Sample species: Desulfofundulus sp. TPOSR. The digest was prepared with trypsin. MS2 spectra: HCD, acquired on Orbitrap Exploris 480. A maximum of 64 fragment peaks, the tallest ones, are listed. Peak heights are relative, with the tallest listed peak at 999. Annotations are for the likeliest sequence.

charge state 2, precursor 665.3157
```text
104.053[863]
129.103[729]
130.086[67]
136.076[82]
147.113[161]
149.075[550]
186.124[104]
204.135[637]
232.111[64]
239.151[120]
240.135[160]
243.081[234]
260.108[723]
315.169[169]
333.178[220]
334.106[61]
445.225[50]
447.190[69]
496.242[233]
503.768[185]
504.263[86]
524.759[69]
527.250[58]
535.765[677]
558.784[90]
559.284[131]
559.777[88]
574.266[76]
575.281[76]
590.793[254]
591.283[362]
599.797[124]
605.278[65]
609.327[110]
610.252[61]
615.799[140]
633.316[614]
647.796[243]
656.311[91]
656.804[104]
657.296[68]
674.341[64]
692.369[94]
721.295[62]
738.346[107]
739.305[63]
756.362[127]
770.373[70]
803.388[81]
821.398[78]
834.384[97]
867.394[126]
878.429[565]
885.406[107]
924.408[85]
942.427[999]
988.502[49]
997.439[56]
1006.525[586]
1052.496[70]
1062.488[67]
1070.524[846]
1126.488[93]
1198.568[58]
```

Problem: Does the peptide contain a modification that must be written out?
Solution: Yes, namely oxidation on M6.

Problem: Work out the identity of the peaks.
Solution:
147.113	y1 +K
204.135	y2 +G
333.178	y3 +E
496.242	y4 +Y
609.327	y5 +L
756.362	y6 +M[Oxidation]
885.406	y7 +E
942.427	y8 +G
1070.524	y9 +K
535.765	y9++
599.797	y10++ +Q
260.108	b2 +MQ
445.225	b4 +KG
574.266	b5 +E
834.384	b7 +M[Oxidation]L
1126.488	b9 +YE
129.103	y1-H2O
130.086	y1-NH3
186.124	y2-H2O
315.169	y3-H2O
738.346	y6-H2O
867.394	y7-H2O
878.429	y8-CH4SO
924.408	y8-H2O
1006.525	y9-CH4SO
503.768	y9-CH4SO++
527.250	y9-NH3++
590.793	y10-H2O++
591.283	y10-NH3++
243.081	b2-NH3
232.111	a2
633.316	prec-CH4SO++
656.311	prec-H2O++
656.804	prec-NH3++
334.106	internal GEM[Oxidation]
447.190	internal GEM[Oxidation]L
104.053	imm. M
136.076	imm. Y

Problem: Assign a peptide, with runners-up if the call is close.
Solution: {"MQKGEM[Oxidation]LYEGK": "99%"}

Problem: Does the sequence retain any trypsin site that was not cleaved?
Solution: Yes, 1; the enzyme did not cut after K3.

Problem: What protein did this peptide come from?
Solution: Phosphoribosylaminoimidazole-succinocarboxamide synthase (purC, A0A1M6IVI9, Desulfofundulus thermosubterraneus), residues 1 to 11.